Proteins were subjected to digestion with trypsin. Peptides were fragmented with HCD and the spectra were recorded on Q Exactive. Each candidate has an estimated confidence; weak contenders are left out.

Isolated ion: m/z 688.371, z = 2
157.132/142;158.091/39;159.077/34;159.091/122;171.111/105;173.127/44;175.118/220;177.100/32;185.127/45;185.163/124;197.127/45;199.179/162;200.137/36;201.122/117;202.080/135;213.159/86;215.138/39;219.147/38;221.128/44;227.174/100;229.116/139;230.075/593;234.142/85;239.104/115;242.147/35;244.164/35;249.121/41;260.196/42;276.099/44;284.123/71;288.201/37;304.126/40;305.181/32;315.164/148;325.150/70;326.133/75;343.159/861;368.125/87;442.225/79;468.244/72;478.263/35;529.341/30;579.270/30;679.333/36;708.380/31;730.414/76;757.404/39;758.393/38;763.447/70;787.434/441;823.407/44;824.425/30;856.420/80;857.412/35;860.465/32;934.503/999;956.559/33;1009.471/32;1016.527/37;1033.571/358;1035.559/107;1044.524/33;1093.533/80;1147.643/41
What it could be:
1. NDLVFGSNLQLR	secure, 99%
Elemental formula: C60H98N18O19
Calculated mass: 1374.7256 Da
Bond coverage: 8 of 11
Order not shown by the fragments: N1-D2, S7-N8, L9-Q10
Peak assignments: 158.091 = y1-NH3 | 175.118 = y1 | 185.163 = int(LV-CO) | 201.122 = int(DL-CO) | 202.080 = a2 | 213.159 = int(LV) | 229.116 = int(DL) | 230.075 = b2 | 242.147 = int(LQ) | 288.201 = y2 | 315.164 = a3 | 325.150 = b3-H2O | 326.133 = b3-NH3 | 343.159 = b3 | 442.225 = b4 | 529.341 = y4 | 730.414 = y6 | 787.434 = y7 | 934.503 = y8 | 1033.571 = y9